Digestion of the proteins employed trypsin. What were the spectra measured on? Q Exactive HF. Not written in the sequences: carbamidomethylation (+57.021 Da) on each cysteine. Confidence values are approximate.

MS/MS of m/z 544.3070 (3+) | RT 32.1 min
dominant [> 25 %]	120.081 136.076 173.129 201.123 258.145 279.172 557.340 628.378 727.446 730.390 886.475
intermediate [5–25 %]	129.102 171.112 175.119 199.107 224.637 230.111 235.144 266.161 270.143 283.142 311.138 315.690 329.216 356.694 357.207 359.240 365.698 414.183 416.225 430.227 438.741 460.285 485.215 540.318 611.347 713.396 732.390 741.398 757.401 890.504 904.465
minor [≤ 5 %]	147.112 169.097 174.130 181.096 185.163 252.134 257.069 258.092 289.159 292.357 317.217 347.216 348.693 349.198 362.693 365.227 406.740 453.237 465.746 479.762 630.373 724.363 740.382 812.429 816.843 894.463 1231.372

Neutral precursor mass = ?
The neutral mass is 1629.899 Da, from (m/z − 1.00728) × 3.

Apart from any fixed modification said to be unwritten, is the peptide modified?
No, none to report.

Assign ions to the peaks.
- 175.12: y1
- 359.24: y3
- 460.29: y4
- 557.34: y5
- 279.17: y5(2+)
- 628.38: y6
- 727.45: y7
- 890.50: y8
- 266.16: b2
- 365.23: b3
- 741.40: b6
- 904.47: b7
- 540.32: y5-17
- 611.35: y6-17
- 347.22: b3-18
- 224.64: b4-18(2+)
- 289.16: b5-17(2+)
- 724.36: b6-17
- 362.69: b6-17(2+)
- 169.10: internal AP
- 171.11: internal VA
- 173.13: internal VT-28
- 181.10: internal PT-18
- 199.11: internal PT
- 201.12: internal VT
- 230.11: internal TQ
- 252.13: internal APT-18
- 270.14: internal APT
- 283.14: internal FY-28
- 311.14: internal FY
- 329.22: internal KVT
- 120.08: imm F
- 136.08: imm Y
- 174.13: internal VT-28 13C

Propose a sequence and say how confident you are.
HKVTQFYVAPTALR [very strong]

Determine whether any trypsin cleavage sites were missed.
It contains 1, located after K2.